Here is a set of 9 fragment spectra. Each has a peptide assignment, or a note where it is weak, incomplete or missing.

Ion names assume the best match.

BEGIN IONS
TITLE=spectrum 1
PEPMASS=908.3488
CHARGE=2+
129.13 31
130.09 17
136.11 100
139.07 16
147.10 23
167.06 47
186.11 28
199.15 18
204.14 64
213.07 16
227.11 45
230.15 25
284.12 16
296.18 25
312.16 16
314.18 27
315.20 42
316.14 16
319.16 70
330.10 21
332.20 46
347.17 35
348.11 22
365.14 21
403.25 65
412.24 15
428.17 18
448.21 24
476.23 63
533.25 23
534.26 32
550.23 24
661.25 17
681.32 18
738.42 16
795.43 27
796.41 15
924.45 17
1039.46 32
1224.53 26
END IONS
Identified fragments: y(1) (147.10), y(2) (204.14), y(3) (332.20), y(4) (403.25), y(5) (534.26), y(6) (681.32), y(7) (738.42), y(8) (795.43), y(9) (924.45), y(10) (1039.46), y(12) (1224.53), b(2) (199.15), y(1)-H2O (129.13), y(2)-H2O (186.11), y(3)-H2O (314.18), y(3)-NH3 (315.20), b(4)-H3PO4 (365.14), y(8) iso1 (796.41)
Likeliest peptide: (-17.03)-QSS(+79.97)PEGQDEGGFMAQGK
Certainty: 0.95
PTMs: cyclisation to pyroglutamate on the N-terminus and phosphorylation on S3
Taxon: Mus musculus

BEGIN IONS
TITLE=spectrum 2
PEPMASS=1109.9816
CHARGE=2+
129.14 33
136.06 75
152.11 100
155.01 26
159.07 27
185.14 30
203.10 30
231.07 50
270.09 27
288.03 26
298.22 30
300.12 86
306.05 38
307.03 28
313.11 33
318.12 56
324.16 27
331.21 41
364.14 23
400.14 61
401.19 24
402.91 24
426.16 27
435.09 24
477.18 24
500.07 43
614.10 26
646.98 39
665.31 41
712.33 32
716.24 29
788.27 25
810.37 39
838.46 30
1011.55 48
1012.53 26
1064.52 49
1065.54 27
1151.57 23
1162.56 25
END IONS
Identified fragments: nothing assigned
Likeliest peptide: unassigned

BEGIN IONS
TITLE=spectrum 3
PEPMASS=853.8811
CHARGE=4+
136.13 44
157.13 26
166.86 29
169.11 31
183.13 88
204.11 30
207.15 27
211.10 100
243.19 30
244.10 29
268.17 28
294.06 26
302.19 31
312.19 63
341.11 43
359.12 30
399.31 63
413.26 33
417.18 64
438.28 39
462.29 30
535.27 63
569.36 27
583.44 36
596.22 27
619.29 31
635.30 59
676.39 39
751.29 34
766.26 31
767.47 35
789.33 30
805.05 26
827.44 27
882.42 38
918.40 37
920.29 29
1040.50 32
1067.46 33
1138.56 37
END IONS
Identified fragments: nothing assigned
Likeliest peptide: unknown

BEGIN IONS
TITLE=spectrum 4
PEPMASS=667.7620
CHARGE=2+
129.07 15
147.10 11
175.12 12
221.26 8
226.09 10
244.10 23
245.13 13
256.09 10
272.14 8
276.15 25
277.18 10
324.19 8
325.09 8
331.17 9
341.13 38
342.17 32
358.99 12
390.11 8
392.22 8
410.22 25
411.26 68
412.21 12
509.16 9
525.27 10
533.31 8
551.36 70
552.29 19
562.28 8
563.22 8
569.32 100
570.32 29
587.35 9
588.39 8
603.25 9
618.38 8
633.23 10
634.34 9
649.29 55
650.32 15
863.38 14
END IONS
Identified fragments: nothing assigned
Likeliest peptide: unknown

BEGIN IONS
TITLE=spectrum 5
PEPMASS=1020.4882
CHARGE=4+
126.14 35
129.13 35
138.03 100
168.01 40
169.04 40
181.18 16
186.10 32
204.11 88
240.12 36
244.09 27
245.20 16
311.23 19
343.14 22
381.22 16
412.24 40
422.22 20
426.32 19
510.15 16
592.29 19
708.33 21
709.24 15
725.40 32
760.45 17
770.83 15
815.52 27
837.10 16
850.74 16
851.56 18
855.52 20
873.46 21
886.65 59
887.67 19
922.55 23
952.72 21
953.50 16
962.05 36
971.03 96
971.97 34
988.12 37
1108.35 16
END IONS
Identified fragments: nothing assigned
Likeliest peptide: no peptide assigned

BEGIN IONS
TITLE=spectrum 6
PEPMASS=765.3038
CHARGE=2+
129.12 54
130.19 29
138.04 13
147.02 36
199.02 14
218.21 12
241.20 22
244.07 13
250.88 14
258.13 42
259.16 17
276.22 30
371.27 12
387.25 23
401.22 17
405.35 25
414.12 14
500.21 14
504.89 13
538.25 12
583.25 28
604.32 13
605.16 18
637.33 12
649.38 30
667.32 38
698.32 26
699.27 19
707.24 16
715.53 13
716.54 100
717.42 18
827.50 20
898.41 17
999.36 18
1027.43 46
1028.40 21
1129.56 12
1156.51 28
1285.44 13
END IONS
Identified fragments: nothing assigned
Likeliest peptide: no reliable match

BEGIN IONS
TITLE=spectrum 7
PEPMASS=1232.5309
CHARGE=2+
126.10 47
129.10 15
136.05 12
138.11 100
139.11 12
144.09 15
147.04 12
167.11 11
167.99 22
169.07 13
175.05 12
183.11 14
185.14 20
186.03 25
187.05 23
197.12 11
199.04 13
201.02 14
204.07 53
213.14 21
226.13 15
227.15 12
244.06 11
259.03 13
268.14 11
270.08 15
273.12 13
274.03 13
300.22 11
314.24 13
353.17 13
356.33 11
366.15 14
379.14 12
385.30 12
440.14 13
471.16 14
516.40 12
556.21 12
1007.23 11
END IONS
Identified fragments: nothing assigned
Likeliest peptide: no peptide assigned

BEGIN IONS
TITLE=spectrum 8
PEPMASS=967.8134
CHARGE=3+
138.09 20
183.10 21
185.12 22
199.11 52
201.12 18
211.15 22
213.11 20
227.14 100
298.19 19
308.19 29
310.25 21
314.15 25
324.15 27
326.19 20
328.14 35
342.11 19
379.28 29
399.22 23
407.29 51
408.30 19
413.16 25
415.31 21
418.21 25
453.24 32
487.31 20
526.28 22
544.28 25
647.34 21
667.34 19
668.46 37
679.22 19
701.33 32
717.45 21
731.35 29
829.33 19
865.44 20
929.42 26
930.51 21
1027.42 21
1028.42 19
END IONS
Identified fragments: nothing assigned
Likeliest peptide: no confident match

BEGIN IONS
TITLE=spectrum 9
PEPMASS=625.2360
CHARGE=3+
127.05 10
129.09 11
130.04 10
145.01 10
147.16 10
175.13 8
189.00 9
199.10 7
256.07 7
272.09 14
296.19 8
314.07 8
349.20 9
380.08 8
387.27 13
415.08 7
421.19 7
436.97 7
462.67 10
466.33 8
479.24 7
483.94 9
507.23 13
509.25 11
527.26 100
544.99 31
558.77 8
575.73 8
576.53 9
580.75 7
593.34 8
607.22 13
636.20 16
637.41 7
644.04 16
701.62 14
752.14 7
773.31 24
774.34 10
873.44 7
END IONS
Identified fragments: nothing assigned
Likeliest peptide: unassigned

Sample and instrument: Species sampled: Mus musculus. Measurements were performed with Orbitrap Fusion Lumos as the instrument. Fragment masses are of low resolution, good to about 0.5 m/z.